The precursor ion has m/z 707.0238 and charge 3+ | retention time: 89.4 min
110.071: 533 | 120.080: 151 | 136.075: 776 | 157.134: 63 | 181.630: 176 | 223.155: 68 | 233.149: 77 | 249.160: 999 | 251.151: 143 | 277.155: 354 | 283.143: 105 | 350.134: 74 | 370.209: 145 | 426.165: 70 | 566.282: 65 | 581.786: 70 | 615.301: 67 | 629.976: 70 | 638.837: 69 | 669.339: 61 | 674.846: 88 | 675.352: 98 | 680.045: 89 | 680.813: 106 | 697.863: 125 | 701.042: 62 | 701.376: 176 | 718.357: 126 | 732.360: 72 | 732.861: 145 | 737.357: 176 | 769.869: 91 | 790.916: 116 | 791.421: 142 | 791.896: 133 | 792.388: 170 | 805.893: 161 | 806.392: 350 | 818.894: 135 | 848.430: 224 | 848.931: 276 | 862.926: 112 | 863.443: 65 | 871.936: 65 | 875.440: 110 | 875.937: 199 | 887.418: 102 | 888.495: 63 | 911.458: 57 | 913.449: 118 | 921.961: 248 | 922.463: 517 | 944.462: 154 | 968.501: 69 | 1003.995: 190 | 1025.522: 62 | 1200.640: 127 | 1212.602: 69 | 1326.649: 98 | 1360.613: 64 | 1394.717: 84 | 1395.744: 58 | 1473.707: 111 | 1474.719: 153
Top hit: LYFDSVGHYSRPDVLHLT (very strong, 99%)
Modified residues: none
Elemental formula: C98H143N25O28
Mass error: -1.8 ppm
Order not shown by the fragments: L1-Y2, S5-V6, G7-H8, Y9-V14, L17-T18
Fragment ions: 249.160 a2 | 136.075 immonium Y | 110.071 immonium H | 922.463 y16++ 13C | 277.155 b2 | 848.931 y15++ 13C | 921.961 y16++ | 848.430 y15++ | 875.937 b15++ 13C | 120.080 immonium F | 370.209 y3 | 251.151 int(LH) | 791.421 y14++ 13C | 818.894 b14++ | 1200.640 y10 | 697.863 y12++ | 913.449 y16-NH3++ | 790.916 y14++ | 875.440 b15++ | 1394.717 y12 | 233.149 y2 | 350.134 int(FDS) | 426.165 int(YFD) | 223.155 int(LH-CO)

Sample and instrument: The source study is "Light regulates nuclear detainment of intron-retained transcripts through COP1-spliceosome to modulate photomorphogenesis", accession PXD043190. In terms of species, the sample is from Arabidopsis thaliana. Experimental condition: genotype: DCS3 overexpression (HA tag); treatment: immunoprecipitation bait DCS3 (HA tag). The sample was digested using trypsin. MS2 spectra: HCD, acquired on Orbitrap Fusion.